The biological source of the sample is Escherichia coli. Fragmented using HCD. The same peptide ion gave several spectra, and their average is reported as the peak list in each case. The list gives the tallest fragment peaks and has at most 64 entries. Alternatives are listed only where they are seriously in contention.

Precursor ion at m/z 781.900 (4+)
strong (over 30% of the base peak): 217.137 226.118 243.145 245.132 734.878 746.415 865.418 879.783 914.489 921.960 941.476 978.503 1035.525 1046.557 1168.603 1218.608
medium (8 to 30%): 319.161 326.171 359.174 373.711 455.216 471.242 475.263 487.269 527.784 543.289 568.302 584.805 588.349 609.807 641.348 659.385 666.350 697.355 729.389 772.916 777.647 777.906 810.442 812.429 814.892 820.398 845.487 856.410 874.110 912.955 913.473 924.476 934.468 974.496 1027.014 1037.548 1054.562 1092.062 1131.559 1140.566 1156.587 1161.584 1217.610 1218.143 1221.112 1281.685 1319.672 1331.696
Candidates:
1. MLNKPVEELN(+0.98)IITC(+57.02)HLGN(+0.98)GGSVSAIRN(+0.98)GK	high
Modifications: deamidation on N10, carbamidomethylation on C14, deamidation on N18 and deamidation on N27 | Share of listed intensity explained: 71% | Bond coverage: 22 of 28 | Source protein: Acetate kinase (ackA, P0A6A3) | Residues: 196-224 | Order not shown by the fragments: M1-L2, P5-E7, G19-S21, G28-K29
Labelled peaks: 921.960 y18²⁺, 746.415 y7, 865.418 y17²⁺, 217.137 a2, 1218.608 y13, 1046.557 y11, 941.476 b8, 243.145 internal NK, 245.132 b2, 734.878 y15²⁺, 978.503 y19²⁺, 1054.562 b9, 359.174 b3, 913.473 a8, 659.385 y6, 814.892 y16²⁺, 729.389 y7-NH3, 1131.559 b21-H2O²⁺, 666.350 y14²⁺, 455.216 internal PVEE, 1331.696 y14, 812.429 b7, 609.807 y13²⁺, 1161.584 y12, 373.711 y7²⁺, 777.906 precursor-NH3⁴⁺+i, 1319.672 y25²⁺, 777.647 precursor-NH3⁴⁺, 588.349 y5, 974.496 b27³⁺, 487.269 b4, 912.955 y18-H2O²⁺, 471.242 b8²⁺, 568.302 internal PVEEL, 475.263 y4, 527.784 b9²⁺, 326.171 internal PVE, 856.410 y17-H2O²⁺, 845.487 y8, 1027.014 y20-H2O²⁺, 319.161 y3